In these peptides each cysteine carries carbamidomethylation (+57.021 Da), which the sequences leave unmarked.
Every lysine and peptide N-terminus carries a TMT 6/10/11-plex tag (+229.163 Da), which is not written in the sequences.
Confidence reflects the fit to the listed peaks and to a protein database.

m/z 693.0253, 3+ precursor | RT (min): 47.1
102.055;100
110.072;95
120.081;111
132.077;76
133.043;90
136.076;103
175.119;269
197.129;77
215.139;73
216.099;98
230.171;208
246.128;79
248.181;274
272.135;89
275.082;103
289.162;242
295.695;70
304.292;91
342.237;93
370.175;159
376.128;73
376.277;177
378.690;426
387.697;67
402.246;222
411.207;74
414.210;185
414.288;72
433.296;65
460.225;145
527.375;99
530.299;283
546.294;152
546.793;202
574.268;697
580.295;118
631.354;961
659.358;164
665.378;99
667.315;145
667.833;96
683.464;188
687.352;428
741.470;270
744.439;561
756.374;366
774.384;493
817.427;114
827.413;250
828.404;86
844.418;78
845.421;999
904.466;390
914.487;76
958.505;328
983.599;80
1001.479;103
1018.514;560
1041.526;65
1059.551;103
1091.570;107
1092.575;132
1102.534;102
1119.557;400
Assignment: DDNISALTNCITQLNR
Estimated confidence: very strong
Molecular formula: C82[13C]4H146N25[15N]O31S
Monoisotopic mass: 2076.0473 Da
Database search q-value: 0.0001
Protein match: MIA SH3 domain ER export factor 3 (Mia3, A0ABK0LMS4)
Taxon: Rattus norvegicus
Precursor neutral mass: 2076.054 Da
Fragment annotation:
| m/z | ion |
|---|---|
| 845.421 | b6 |
| 631.354 | y5 |
| 574.268 | b3 |
| 744.439 | y6 |
| 1018.514 | y8 |
| 774.384 | b5 |
| 687.352 | b4 |
| 1119.557 | y9 |
| 904.466 | y7 |
| 756.374 | b5-H2O |
| 958.505 | b7 |
| 175.119 | y1 |
| 827.413 | b6-H2O |
| 289.162 | y2 |
| 402.246 | y3 |
| 230.171 | intact tag |
| 659.358 | a4 |
| 460.225 | b2 |
| 817.427 | a6 |
| 275.082 | internal NC |
| 1059.551 | b8 |
| 1001.479 | y8-NH3 |
| 1102.534 | y9-NH3 |
| 216.099 | internal TN |
| 133.043 | Imm-C(cam) |
| 272.135 | y2-NH3 |
| 197.129 | internal LT-H2O |
| 215.139 | internal LT |
| 376.128 | internal TNC |

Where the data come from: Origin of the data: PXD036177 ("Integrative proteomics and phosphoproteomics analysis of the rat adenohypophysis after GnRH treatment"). Sampled organism(s): Rattus norvegicus. Sample conditions: material: adenohypophysis; multiplexed conditions: negative control and GnRH (gonadorelin) treated. The digest was prepared with trypsin. Instrument and fragmentation method: Q Exactive HF, HCD.